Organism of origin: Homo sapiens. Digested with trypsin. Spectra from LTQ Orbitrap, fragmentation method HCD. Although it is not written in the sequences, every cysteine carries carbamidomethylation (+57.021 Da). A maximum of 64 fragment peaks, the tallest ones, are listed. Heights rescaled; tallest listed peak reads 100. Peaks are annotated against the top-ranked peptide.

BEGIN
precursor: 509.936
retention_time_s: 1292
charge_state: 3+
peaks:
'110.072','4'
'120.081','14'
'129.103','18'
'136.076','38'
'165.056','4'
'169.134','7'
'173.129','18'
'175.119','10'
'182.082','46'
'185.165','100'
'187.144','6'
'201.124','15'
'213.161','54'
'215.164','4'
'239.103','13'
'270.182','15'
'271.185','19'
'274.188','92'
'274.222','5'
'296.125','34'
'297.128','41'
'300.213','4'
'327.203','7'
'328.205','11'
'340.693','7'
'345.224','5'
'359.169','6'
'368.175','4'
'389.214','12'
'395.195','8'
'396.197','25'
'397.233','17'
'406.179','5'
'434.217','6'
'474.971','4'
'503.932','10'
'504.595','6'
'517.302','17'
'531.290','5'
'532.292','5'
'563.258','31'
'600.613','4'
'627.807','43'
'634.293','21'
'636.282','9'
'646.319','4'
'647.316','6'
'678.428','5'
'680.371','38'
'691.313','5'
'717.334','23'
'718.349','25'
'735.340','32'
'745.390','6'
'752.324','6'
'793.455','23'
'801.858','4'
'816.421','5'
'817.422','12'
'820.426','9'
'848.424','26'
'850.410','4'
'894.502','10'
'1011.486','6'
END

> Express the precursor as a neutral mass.
From (m/z − 1.00728) × 3 we get 1526.786 Da.

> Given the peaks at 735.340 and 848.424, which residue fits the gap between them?
The step is 113.084; leucine or isoleucine (L/I) has residue mass 113.084 and matches it.

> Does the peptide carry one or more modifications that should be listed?
No reportable modification.

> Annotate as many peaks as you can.
175.119: y1 +R; 274.188: y2 +V; 389.214: y3 +D; 517.302: y4 +K; 680.371: y5 +Y; 340.693: y5++; 793.455: y6 +L; 397.233: y6++; 894.502: y7 +T; 434.217: b3 +RYN; 563.258: b4 +E; 634.293: b5 +A; 735.340: b6 +T; 368.175: b6++; 848.424: b7 +L; 1011.486: b8 +Y; 627.807: b10++ +KD; 717.334: b6-H2O; 359.169: b6-H2O++; 820.426: a7; 503.932: prec-H2O+++; 136.076: imm Y

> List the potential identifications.
RYNEATLYKDVR, probability 0.99